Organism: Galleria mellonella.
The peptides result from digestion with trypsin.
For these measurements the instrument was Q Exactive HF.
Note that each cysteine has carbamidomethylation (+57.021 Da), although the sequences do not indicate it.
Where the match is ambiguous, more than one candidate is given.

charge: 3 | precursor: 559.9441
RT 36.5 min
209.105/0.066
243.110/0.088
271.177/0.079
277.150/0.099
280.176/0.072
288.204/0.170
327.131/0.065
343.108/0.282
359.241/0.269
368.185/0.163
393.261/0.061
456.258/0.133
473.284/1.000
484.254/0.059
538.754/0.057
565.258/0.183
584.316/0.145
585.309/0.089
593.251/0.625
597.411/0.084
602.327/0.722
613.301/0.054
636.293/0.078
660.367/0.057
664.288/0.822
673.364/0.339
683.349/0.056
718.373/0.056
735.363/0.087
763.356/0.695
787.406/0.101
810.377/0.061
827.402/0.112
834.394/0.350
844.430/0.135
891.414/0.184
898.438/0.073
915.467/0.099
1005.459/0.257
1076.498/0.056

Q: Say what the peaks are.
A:
- y2, 288.204
- y3, 359.241
- y4, 473.284
- y5, 602.327
- y6, 673.364
- y7, 787.406
- y8, 844.430
- y9, 915.467
- b3, 343.108
- b5, 593.251
- b6, 664.288
- b7, 763.356
- b8, 834.394
- b9, 891.414
- b10, 1005.459
- b11, 1076.498
- b11²⁺, 538.754
- y2-NH3, 271.177
- y4-NH3, 456.258
- y5-H2O, 584.316
- y8-NH3, 827.402
- y9-NH3, 898.438
- a5, 565.258
- a6, 636.293
- a7, 735.363
- int. HA, 209.105
- int. AGN, 243.110

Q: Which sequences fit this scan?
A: (pyro)-QACIHAVAGNAENALR [99%]

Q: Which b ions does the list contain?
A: b3, b5, b6, b7, b8, b9, b10 and b11.

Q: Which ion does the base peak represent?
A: You are looking at y4 at m/z 473.284, which corresponds to the last 4 residues (NALR), charge 1+.

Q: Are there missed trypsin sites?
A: No.